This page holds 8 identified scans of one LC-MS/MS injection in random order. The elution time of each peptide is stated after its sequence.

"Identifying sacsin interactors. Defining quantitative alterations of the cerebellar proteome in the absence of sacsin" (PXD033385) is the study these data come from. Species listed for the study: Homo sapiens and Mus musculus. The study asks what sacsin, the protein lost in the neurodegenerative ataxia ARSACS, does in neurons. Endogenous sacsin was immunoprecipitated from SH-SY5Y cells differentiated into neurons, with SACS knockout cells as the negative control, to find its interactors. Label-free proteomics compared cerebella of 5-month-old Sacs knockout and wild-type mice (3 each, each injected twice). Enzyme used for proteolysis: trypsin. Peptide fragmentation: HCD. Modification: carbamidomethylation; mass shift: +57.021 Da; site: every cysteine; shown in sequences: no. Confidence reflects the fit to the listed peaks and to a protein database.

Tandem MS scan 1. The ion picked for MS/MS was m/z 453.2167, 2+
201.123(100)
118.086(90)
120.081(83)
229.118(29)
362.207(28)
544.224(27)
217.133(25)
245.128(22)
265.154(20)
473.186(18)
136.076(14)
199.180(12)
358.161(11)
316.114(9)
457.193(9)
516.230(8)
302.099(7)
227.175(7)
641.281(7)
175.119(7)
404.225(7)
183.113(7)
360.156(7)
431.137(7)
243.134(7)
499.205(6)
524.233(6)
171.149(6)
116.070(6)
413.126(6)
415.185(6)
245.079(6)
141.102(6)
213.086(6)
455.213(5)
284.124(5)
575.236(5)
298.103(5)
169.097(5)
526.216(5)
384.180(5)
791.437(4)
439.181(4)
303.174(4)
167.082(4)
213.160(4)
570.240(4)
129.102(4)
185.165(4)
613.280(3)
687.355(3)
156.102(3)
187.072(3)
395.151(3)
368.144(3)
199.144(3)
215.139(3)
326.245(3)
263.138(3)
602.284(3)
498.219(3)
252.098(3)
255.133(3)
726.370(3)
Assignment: DLEDAPFV (0.99)
Peak labels: 118.09 (y1), 120.08 (imm F), 141.10 (int AP-CO), 169.10 (int AP), 187.07 (int DA), 201.12 (a2), 215.14 (int LE-CO), 217.13 (int PF-CO), 229.12 (b2), 243.13 (int LE), 245.08 (int ED), 245.13 (int PF), 265.15 (y2), 284.12 (int DAP), 298.10 (int EDA-H2O), 316.11 (int EDA), 358.16 (b3), 362.21 (y3), 473.19 (b4), 516.23 (a5), 526.22 (b5-H2O), 544.22 (b5), 613.28 (a6), 641.28 (b6)
Recorded at 62.4 min

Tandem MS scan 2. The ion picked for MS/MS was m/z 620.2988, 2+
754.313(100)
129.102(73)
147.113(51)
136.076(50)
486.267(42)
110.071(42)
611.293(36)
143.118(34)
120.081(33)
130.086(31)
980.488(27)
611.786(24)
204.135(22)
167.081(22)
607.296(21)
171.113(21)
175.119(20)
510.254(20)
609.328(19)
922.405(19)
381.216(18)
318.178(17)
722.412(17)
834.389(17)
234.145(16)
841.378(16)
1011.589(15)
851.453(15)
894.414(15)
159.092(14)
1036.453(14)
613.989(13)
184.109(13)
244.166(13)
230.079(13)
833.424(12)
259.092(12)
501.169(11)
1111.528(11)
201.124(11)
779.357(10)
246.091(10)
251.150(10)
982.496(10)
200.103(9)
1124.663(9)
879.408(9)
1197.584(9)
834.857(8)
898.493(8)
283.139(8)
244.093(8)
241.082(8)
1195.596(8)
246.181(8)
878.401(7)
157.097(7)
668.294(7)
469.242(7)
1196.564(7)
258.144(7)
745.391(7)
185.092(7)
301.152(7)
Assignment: QMEELVEFSK (0.99)
Peak labels: 120.08 (imm F), 129.10 (y1-H2O), 130.09 (y1-NH3), 147.11 (y1), 234.15 (y2), 381.22 (y3), 501.17 (b4-NH3), 510.25 (y4), 609.33 (y5), 611.29 (precursor-H2O²⁺), 611.79 (precursor-NH3²⁺), 722.41 (y6), 833.42 (y7-H2O), 841.38 (b7-H2O), 851.45 (y7), 980.49 (y8), 1111.53 (y9)
Recorded at 47.1 min

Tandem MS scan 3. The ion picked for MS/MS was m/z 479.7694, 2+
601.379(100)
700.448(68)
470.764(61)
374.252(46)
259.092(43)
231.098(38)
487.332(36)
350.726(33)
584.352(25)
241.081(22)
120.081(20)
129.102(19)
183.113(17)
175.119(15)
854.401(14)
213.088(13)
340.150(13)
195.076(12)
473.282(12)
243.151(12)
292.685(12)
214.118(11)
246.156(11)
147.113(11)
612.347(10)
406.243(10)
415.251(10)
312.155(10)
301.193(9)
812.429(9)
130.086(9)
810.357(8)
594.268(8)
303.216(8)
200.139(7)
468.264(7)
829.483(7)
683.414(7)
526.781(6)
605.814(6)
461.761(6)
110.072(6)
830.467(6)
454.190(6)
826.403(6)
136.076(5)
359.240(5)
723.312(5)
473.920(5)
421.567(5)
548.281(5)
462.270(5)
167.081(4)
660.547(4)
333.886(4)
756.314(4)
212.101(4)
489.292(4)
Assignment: EEVNIARK (0.99)
Peak labels: 129.10 (y1-H2O), 130.09 (y1-NH3), 147.11 (y1), 214.12 (int VN), 231.10 (a2), 241.08 (b2-H2O), 259.09 (b2), 292.69 (y5-NH3²⁺), 301.19 (y5²⁺), 303.22 (y2), 340.15 (b3-H2O), 350.73 (y6²⁺), 374.25 (y3), 406.24 (y7-H2O²⁺), 415.25 (y7²⁺), 454.19 (b4-H2O), 470.76 (precursor-H2O²⁺), 487.33 (y4), 584.35 (y5-NH3), 601.38 (y5), 683.41 (y6-NH3), 700.45 (y6), 812.43 (b7), 829.48 (y7)
Recorded at 14.9 min

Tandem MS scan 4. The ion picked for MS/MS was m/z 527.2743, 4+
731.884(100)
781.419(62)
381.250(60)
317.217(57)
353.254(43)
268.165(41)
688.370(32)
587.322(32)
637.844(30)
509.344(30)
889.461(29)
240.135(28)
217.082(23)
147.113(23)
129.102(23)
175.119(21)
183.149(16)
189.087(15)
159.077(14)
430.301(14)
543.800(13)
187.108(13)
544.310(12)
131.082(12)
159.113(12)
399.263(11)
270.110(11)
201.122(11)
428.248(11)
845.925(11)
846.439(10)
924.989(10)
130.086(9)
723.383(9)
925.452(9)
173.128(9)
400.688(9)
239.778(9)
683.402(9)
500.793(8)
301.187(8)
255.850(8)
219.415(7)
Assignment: ASVASEVSTTSSTSKPPTGRR (0.99)
Peak labels: 130.09 (y3³⁺), 131.08 (a2), 159.08 (b2), 159.11 (int SV-CO), 175.12 (y1), 187.11 (int SV), 189.09 (int ST), 217.08 (int SE), 240.14 (b3-H2O), 543.80 (y10²⁺), 587.32 (y11²⁺), 637.84 (y12²⁺), 683.40 (y6), 688.37 (y13²⁺), 731.88 (y14²⁺), 781.42 (y15²⁺), 889.46 (y17²⁺)
Recorded at 21.3 min

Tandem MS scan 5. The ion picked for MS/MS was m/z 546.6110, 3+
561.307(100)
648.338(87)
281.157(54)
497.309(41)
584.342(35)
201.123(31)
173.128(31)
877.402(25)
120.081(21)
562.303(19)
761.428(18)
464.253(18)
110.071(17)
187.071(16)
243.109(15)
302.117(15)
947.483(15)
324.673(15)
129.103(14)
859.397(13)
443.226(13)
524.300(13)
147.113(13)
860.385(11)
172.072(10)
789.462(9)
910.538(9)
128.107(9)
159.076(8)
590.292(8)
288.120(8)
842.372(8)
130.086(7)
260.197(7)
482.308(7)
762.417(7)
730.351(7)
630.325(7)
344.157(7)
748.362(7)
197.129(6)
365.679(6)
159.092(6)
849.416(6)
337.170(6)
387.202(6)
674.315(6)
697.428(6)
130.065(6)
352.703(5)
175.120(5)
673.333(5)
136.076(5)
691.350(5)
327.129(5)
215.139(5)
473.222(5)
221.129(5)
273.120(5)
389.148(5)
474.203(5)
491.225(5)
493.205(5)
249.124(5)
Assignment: VTNGAFTGEISPGM[+15.9949]IK (0.99)
Peak labels: 120.08 (imm F), 129.10 (y1-H2O), 130.09 (y1-NH3), 147.11 (y1), 159.08 (int TG), 172.07 (int NG), 173.13 (a2), 187.07 (int GE), 201.12 (b2), 221.13 (int FT-CO), 243.11 (int NGA), 249.12 (int FT), 260.20 (y2), 273.12 (int TNG), 281.16 (y5²⁺), 288.12 (int TGE), 302.12 (int PGM[+15.9949]), 324.67 (y6²⁺), 344.16 (int TNGA), 389.15 (int SPGM[+15.9949]), 443.23 (b5), 464.25 (y4), 497.31 (y5-CH4SO), 561.31 (y5), 584.34 (y6-CH4SO), 590.29 (b6), 630.33 (y6-H2O), 648.34 (y6), 673.33 (b7-H2O), 674.32 (b7-NH3), 697.43 (y7-CH4SO), 730.35 (b8-H2O), 748.36 (b8), 761.43 (y7), 859.40 (b9-H2O), 860.39 (b9-NH3), 877.40 (b9), 947.48 (y9)
Recorded at 43.9 min

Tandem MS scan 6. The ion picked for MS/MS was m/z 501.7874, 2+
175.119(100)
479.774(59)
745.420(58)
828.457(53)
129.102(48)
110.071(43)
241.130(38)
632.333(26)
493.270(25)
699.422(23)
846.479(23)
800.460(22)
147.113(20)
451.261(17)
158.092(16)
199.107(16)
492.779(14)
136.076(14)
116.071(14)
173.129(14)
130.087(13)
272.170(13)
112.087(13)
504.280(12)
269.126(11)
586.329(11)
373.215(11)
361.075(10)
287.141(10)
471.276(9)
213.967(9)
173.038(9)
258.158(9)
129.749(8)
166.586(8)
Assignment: TRLQSLER (0.99)
Peak labels: 112.09 (imm R-NH3), 158.09 (y1-NH3), 175.12 (y1), 241.13 (b2-NH3), 258.16 (b2), 373.22 (y6²⁺), 451.26 (y7²⁺), 492.78 (precursor-H2O²⁺), 493.27 (precursor-NH3²⁺), 504.28 (y4), 586.33 (b5), 632.33 (y5), 699.42 (b6), 745.42 (y6), 800.46 (a7), 828.46 (b7)
Recorded at 18.5 min

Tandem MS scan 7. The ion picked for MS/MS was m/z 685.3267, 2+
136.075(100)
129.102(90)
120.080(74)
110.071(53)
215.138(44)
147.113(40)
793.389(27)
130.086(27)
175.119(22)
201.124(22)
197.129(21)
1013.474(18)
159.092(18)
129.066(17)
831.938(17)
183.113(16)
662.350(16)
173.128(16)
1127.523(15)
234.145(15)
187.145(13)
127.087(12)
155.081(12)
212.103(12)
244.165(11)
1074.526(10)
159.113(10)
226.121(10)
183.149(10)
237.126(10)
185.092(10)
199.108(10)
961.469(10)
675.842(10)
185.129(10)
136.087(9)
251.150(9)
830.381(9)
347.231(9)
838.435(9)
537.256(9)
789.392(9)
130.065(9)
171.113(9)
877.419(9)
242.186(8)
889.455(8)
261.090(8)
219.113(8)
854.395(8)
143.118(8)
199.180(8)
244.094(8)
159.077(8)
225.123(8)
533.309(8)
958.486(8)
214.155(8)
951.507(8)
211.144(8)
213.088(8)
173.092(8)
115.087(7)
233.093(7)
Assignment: ELNGYMEWISK (0.99)
Peak labels: 129.10 (y1-H2O), 130.09 (y1-NH3), 136.08 (imm Y), 147.11 (y1), 159.09 (imm W), 215.14 (a2), 225.12 (b2-H2O), 234.15 (y2), 347.23 (y3), 533.31 (y4), 662.35 (y5), 793.39 (y6), 1013.47 (y8), 1127.52 (y9)
Recorded at 61.3 min

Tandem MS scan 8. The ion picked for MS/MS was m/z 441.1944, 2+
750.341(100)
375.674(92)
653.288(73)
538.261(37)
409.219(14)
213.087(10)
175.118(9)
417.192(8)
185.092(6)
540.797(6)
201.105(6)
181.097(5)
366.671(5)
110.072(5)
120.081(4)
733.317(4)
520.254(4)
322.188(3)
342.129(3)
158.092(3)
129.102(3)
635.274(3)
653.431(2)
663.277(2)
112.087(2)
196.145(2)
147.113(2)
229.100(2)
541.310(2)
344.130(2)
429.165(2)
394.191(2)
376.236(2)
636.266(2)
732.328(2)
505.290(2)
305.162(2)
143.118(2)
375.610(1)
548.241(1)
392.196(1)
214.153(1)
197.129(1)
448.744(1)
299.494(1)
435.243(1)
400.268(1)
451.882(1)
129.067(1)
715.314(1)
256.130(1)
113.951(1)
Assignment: MPDESFR (0.99)
Peak labels: 112.09 (imm R-NH3), 120.08 (imm F), 158.09 (y1-NH3), 175.12 (y1), 185.09 (int PD-CO), 201.11 (a2), 213.09 (int PD), 229.10 (b2), 305.16 (y2-NH3), 322.19 (y2), 342.13 (int PDE), 344.13 (b3), 366.67 (y6-H2O²⁺), 375.67 (y6²⁺), 392.20 (y3-NH3), 409.22 (y3), 429.17 (int PDES), 520.25 (y4-H2O), 538.26 (y4), 635.27 (y5-H2O), 636.27 (y5-NH3), 653.29 (y5), 732.33 (y6-H2O), 733.32 (y6-NH3), 750.34 (y6)
Recorded at 25.5 min